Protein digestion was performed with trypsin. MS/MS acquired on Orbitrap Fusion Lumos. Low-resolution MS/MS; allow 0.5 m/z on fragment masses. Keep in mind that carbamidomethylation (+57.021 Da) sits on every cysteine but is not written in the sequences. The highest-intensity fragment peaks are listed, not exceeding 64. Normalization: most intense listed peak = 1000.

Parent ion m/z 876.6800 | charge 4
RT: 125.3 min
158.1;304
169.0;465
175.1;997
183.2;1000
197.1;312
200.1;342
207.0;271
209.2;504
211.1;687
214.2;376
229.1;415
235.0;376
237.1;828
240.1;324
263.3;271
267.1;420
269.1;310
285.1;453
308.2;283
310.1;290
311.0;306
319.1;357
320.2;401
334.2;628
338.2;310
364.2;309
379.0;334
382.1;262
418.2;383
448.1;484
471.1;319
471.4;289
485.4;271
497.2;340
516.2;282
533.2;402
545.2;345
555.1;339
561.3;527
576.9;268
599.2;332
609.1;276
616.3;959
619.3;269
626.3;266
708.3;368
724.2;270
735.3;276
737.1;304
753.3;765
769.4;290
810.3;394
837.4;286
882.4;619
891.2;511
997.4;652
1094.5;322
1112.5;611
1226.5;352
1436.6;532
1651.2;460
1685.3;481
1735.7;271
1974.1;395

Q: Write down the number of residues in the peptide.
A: The peptide has 30 residues.

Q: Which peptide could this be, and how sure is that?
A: LPVHNIYAEYVHFADLNAPLNDDEHAQLER
Estimated confidence: confident
Other candidates: none close

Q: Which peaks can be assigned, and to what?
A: 175.1: y1, 183.2: a2, 209.2: y3++, 211.1: b2, 310.1: b3, 338.2: b6++, 545.2: y4, 561.3: b5, 616.3: y5, 735.3: y6-H2O, 753.3: y6, 837.4: b7, 882.4: y7, 997.4: y8, 1112.5: y9, 1226.5: y10, 1436.6: y12